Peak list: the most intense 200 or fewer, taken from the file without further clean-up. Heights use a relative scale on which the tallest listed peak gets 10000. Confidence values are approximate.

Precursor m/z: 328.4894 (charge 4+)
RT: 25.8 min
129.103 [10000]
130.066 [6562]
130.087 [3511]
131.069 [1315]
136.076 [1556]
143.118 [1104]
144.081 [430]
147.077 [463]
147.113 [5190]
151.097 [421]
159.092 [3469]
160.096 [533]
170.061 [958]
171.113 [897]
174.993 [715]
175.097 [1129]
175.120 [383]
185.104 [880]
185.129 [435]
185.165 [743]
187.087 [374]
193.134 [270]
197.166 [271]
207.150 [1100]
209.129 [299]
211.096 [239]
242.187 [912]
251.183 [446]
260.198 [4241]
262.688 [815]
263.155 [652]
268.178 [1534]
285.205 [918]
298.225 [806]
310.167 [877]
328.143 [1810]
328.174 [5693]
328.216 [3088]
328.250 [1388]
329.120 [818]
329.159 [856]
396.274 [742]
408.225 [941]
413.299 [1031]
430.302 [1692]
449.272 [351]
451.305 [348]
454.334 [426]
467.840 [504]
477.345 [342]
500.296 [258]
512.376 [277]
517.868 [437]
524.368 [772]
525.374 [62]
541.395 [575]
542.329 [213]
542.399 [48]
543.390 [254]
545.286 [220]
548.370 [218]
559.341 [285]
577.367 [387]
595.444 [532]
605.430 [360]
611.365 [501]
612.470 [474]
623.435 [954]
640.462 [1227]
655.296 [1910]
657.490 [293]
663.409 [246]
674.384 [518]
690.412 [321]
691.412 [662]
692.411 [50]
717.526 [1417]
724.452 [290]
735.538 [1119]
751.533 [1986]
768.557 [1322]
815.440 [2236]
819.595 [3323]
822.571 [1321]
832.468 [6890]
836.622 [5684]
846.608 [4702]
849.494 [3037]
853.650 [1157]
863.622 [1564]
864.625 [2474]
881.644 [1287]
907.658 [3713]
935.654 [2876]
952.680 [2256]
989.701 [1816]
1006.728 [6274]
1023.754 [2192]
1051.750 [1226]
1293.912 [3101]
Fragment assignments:
147.113,y1 +K
260.198,y2 +L
430.302,y4 +AV
543.390,y5 +L
285.205,b2 +KR
413.299,b3 +K
541.395,b4 +K
640.462,b5 +V
768.557,b6 +K
881.644,b7 +L
952.680,b8 +A
1051.750,b9 +V
129.103,y1-H2O
130.087,y1-NH3
242.187,y2-H2O
268.178,b2-NH3
396.274,b3-NH3
524.368,b4-NH3
262.688,b4-NH3²⁺
623.435,b5-NH3
751.533,b6-NH3
935.654,b8-NH3
467.840,b8-H2O²⁺
517.868,b9-NH3²⁺
612.470,a5
853.650,a7
1023.754,a9
525.374,b4-NH3 13C
542.399,b4 13C
ID: KRKKVKLAVLK
ID confidence: 0.99
PTMs: none; Chemical formula: C61H119N19O12; Precursor error: -0.1 ppm; Explained intensity: 34%; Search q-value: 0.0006; From protein: Ubiquitin-ribosomal protein eS31 fusion protein (RPS27A, P62979)

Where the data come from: Species of origin: Homo sapiens. Sample conditions: material: lung tumor tissue; clinical group: non-small cell lung carcinoma; extract: MHC class I immunoprecipitation (W6/32), eluted peptides. No protease was added before measurement. The instrument in this experiment was orbitrap.